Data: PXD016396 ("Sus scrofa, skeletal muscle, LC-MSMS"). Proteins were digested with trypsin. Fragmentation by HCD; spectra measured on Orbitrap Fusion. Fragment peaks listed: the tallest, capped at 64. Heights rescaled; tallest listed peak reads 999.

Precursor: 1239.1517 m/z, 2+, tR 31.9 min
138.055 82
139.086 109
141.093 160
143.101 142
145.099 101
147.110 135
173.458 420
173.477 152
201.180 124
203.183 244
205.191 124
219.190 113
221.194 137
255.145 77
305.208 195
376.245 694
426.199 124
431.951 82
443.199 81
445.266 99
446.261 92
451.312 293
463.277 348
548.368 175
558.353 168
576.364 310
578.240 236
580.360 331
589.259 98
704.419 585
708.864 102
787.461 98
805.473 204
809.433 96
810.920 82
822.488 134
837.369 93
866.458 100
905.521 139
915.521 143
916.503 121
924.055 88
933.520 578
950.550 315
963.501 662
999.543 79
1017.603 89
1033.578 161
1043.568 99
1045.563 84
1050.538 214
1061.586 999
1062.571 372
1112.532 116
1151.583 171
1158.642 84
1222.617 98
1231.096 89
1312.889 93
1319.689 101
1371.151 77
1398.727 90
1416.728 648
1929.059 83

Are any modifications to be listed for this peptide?
Yes, as follows: an iTRAQ 8-plex tag on the N-terminus and an iTRAQ 8-plex tag on K19.

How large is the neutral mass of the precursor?
The m/z less the proton mass (1.00728), all multiplied by 2, is 2476.289 Da.

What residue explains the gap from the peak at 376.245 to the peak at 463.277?
The difference is 87.032, which corresponds to serine (S), residue mass 87.032.

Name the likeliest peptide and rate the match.
[iTRAQ8plex]-ASLQTQQPPATSPGGGDEK[iTRAQ8plex] 99%

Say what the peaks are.
376.245 (b1); 445.266 (b2-H2O); 451.312 (y1); 463.277 (b2); 548.368 (a3); 558.353 (b3-H2O); 576.364 (b3); 580.360 (y2); 704.419 (b4); 708.864 (y12²⁺); 787.461 (b5-H2O); 805.473 (b5); 809.433 (y5); 866.458 (y6); 915.521 (b6-H2O); 916.503 (b6-NH3); 933.520 (b6); 963.501 (y7); 1043.568 (b7-H2O); 1050.538 (y8); 1061.586 (b7); 1151.583 (y9); 1158.642 (b8); 1222.617 (y10); 1319.689 (y11); 1398.727 (y12-H2O); 1416.728 (y12)

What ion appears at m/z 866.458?
Assignment for m/z 866.458: y6, i.e. the last 6 residues (GGGDEK), charge 1+.

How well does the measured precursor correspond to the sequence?
The calculated m/z comes out at 1239.1582, for an error of -5.3 ppm.

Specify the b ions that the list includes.
b1, b2, b3, b4, b5, b6, b7 and b8.